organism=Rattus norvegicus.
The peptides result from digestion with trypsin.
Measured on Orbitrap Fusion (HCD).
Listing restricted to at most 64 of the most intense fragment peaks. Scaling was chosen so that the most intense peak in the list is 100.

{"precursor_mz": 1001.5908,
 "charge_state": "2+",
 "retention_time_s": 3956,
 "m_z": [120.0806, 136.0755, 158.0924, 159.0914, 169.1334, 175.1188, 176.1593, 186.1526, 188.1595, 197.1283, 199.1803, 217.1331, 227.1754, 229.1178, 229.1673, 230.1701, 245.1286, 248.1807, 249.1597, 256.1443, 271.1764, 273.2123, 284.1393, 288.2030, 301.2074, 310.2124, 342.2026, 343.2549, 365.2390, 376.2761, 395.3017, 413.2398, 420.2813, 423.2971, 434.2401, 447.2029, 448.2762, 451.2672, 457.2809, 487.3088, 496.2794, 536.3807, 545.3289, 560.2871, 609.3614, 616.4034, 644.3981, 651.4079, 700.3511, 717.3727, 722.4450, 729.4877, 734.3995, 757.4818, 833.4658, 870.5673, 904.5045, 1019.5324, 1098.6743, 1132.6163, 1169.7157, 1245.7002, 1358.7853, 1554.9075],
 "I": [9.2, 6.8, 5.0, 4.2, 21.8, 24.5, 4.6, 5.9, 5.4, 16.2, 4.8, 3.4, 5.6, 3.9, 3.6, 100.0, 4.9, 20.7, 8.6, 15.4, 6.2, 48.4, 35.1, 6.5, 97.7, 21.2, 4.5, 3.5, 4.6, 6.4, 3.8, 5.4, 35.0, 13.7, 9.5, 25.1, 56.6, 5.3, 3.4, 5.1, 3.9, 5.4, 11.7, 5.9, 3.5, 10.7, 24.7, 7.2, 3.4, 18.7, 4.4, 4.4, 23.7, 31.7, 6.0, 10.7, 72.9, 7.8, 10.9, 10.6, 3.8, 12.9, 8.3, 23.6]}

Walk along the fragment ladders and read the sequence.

For precursor m/z 1001.5908 and charge 2+: neutral mass 2001.167 Da.

From the C-terminus, the y series, with water plus one proton (19.018) as its origin:
y1 175.1188: +156.1010 = R
y2 288.2030: +113.0842 = L/I
y3 451.2672: +163.0642 = Y
y5 734.3995: +283.1323 = a gap that may be P + W (this step gives no order)
y6 833.4658: +99.0663 = V
y7 904.5045: +71.0387 = A
y8 1019.5324: +115.0279 = D
y9 1132.6163: +113.0839 = L/I
y10 1245.7002: +113.0839 = L/I
y11 1358.7853: +113.0851 = L/I
y13 1554.9075: +196.1222 = a gap that may be P + V (this step gives no order)
Whole peptide (MH+) minus the last y ion: 447.27 = a gap that may be A + F, after taking off the terminal +229.16 (this step gives no order)

Reading from the N-terminal end, the b series starts at a proton (1.007):
b1 301.2074: +300.2001 = A with the terminal +229.16
b2 448.2762: +147.0688 = F
b3 545.3289: +97.0527 = P
b4 644.3981: +99.0692 = V
b5 757.4818: +113.0837 = L/I
b6 870.5673: +113.0855 = L/I
b8 1098.6743: +228.1070 = a gap that may be D + L/I, or E + V, or M + P (this step gives no order)
b9 1169.7157: +71.0414 = A

These steps get as far as (+229.16)-AFPVLLLDAV<283.1323>YLR, leaving the gaps open. L stands for leucine or isoleucine, which have the same mass.

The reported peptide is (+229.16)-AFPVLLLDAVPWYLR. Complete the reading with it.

283.1323: PW, 283.132 by calculation
The whole peptide comes to 2001.165 Da, against 2001.167 measured.

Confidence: 99%
Assignments: 175.12 is y1, 288.20 is y2, 451.27 is y3, 734.40 is y5, 833.47 is y6, 904.50 is y7, 1019.53 is y8, 1132.62 is y9, 1245.70 is y10, 1358.79 is y11, 1554.91 is y13, 301.21 is b1, 448.28 is b2, 545.33 is b3, 644.40 is b4, 757.48 is b5, 870.57 is b6, 1098.67 is b8, 1169.72 is b9, 158.09 is y1-NH3, 271.18 is y2-NH3, 434.24 is y3-NH3, 717.37 is y5-NH3, 273.21 is a1, 420.28 is a2, 616.40 is a4, 729.49 is a5, 169.13 is internal-PV-CO, 197.13 is internal-PV, 199.18 is internal-LL-CO, 217.13 is internal-FP-CO, 227.18 is internal-LL, 229.12 is internal-LD, 245.13 is internal-FP, 256.14 is internal-PW-CO, 284.14 is internal-PW, 310.21 is internal-PVL, 342.20 is internal-LLD, 413.24 is internal-LLDA, 423.30 is internal-PVLL, 447.20 is internal-PWY, 457.28 is internal-FPVL, 536.38 is internal-PVLLL, 560.29 is internal-PWYL, 651.41 is internal-PVLLLD, 120.08 is imm F, 136.08 is imm Y, 159.09 is imm W, 230.17 is tag ion